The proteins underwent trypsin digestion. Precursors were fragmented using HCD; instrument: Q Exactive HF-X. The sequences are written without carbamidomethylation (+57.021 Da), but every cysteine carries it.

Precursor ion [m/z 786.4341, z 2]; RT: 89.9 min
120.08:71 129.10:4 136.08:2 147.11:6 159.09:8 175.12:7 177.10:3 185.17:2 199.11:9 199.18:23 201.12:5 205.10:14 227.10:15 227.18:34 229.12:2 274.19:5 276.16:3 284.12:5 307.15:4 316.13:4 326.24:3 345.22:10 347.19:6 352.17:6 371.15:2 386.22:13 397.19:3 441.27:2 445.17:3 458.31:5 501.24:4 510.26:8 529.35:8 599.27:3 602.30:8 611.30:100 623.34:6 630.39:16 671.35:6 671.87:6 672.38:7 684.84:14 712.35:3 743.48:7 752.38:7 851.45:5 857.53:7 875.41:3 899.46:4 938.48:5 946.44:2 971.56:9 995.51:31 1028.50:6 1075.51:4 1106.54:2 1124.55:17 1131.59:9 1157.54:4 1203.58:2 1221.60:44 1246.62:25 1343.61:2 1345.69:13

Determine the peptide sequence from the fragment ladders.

The precursor m/z of 786.4341 at charge 2+ translates to a neutral mass of 1570.854 Da.

Start at 19.018 (water plus a proton) and follow the y series from the C-terminus:
y1 175.12: +156.10 = R
y2 274.19: +99.07 = V
y3 345.22: +71.03 = A
y4 458.31: +113.09 = L/I
y5 529.35: +71.04 = A
y6 630.39: +101.04 = T
y7 743.48: +113.09 = L/I
y9 971.56: +228.08 = possibly M + P, or N + N (order not shown)
y10 1131.59: +160.03 = C(+57.02)
y11 1246.62: +115.03 = D
y12 1345.69: +99.07 = V
From the final y ion to the full peptide (MH+): 226.17 = maybe L/I + L/I

b ions: N-terminus first, starting mass one proton (1.007):
b2 227.18: +226.17 = maybe L/I + L/I
b3 326.24: +99.06 = V
b4 441.27: +115.03 = D

That gives {226.17}VDC{228.08}LTALAVR; these steps do not settle the rest. Read L as L or I.

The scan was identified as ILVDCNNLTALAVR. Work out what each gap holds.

Gap 226.17 -> IL (226.168)
Gap 228.08 -> NN (228.086)
Its calculated mass is 1570.850 Da, and the precursor gives 1570.854.

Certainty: very high
Peaks accounted for:
227.18 b2
1246.62 y11
199.18 a2
630.39 y6
1345.69 y12
345.22 y3
1131.59 y10
971.56 y9
529.35 y5
175.12 y1
743.48 y7
458.31 y4
274.19 y2
326.24 b3
441.27 b4
Likely interfering peptide: FGFPEGSVELYAEK/2 at m/z 786.88, with y1 147.11, b2 205.10, y2 276.16, y3 347.19, b3 352.17, y4 510.26, y5 623.34, y6 752.38, y7 851.45, y8 938.48, y9 995.51, y10 1124.55, y11 1221.60